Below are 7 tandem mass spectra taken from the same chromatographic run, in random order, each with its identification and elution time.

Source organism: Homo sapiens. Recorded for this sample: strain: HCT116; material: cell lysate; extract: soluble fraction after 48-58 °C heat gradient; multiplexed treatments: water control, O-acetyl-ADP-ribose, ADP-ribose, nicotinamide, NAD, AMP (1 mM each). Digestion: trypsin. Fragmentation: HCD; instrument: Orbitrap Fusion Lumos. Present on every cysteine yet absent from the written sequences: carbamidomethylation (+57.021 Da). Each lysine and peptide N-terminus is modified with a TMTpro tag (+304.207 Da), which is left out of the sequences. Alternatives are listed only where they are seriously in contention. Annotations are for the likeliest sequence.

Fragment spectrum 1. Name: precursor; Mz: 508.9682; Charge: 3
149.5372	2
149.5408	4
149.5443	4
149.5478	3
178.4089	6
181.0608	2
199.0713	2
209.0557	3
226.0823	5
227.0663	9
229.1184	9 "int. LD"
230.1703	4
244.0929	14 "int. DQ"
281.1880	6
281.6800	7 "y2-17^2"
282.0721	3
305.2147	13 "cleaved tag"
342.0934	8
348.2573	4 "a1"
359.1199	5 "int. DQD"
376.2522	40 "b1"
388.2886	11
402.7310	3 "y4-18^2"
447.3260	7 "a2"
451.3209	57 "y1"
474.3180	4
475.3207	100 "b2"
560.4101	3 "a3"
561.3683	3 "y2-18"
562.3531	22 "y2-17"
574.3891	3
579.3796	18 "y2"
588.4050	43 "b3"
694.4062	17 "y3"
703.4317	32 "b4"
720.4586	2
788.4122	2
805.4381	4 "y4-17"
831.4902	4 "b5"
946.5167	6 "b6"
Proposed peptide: AVLDQDQK
P(correct): 99%
tR = 18.2 min

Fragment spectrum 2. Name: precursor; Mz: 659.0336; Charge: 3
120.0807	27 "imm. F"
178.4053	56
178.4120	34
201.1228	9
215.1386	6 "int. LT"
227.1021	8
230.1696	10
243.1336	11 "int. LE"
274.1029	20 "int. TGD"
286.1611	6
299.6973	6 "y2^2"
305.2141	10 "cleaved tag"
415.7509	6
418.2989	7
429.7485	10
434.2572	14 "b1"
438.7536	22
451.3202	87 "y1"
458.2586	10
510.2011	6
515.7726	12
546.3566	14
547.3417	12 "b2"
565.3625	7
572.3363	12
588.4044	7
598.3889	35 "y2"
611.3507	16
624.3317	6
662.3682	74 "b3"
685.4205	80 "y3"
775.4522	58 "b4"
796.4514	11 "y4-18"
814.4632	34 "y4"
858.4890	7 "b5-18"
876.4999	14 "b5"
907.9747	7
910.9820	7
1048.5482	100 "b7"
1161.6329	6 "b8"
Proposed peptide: ELDLTGDLESFK
P(correct): 99%
tR = 82.8 min

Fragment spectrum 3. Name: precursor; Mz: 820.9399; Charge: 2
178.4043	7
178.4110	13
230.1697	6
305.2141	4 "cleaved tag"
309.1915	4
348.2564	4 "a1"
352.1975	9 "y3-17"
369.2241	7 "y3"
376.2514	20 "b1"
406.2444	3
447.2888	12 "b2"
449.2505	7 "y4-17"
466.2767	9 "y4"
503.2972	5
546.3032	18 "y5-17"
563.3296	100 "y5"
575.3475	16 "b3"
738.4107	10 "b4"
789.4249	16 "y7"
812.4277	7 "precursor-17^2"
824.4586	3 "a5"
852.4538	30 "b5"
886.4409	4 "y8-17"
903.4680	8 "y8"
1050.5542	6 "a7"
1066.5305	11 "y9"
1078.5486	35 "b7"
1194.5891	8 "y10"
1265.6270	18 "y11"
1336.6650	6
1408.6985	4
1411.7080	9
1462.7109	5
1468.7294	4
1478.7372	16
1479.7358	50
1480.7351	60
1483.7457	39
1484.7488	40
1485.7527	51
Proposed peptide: AAQYNPEPPPPR
P(correct): 99%
tR = 11.7 min

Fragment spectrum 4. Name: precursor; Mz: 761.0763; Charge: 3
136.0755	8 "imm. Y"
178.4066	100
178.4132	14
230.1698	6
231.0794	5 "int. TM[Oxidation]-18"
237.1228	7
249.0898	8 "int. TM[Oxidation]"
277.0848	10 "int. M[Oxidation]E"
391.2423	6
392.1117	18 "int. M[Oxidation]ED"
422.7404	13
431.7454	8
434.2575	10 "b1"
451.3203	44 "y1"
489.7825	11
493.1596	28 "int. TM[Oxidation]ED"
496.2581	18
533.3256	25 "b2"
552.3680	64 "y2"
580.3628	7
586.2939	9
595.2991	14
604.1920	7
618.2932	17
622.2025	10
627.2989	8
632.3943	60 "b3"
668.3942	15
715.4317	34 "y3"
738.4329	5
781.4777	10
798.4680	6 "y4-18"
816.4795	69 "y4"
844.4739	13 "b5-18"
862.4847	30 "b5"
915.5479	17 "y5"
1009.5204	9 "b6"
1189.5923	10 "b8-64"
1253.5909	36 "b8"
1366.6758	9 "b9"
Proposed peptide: EVVETM[Oxidation]EDLVTYTK
P(correct): 99%
tR = 49.0 min

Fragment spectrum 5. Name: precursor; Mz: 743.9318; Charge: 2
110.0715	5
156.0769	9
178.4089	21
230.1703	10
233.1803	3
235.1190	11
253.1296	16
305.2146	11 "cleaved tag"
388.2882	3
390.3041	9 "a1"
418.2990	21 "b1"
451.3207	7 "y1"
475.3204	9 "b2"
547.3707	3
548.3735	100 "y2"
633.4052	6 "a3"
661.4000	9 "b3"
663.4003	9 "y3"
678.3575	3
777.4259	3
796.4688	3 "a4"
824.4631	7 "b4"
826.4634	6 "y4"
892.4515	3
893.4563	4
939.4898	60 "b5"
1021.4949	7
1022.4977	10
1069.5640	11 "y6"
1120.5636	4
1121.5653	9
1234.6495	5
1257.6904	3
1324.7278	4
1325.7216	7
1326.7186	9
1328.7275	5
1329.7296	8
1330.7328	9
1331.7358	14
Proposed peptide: IGWYDPK
P(correct): 99%
tR = 43.8 min

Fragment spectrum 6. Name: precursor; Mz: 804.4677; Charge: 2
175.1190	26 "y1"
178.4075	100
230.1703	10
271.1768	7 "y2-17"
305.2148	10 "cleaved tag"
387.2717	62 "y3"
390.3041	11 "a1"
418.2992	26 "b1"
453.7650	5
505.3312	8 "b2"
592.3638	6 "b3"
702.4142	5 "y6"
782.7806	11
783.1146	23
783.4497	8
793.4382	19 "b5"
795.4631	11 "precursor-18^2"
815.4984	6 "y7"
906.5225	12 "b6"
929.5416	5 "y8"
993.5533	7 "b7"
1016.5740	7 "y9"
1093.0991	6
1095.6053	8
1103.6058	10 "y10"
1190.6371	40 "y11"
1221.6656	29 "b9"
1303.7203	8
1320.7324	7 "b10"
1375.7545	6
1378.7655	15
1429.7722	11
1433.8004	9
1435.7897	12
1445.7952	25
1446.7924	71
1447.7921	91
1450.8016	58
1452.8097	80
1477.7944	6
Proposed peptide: LSSSNLSLDVLR
P(correct): 99%
tR = 67.3 min

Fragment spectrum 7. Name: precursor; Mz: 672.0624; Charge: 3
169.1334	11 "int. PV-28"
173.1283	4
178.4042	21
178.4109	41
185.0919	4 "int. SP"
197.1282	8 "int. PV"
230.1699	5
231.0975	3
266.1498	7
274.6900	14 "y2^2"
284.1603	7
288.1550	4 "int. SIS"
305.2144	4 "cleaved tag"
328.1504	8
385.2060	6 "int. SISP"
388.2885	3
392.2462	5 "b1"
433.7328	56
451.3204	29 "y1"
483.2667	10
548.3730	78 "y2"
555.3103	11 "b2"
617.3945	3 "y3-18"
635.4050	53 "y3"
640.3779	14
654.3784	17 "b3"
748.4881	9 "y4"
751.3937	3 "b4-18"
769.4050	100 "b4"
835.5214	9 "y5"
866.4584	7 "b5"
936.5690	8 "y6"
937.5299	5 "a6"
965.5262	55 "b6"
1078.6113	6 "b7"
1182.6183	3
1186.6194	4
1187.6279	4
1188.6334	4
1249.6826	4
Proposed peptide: SYVDPVITSISPK
P(correct): 99%
tR = 65.6 min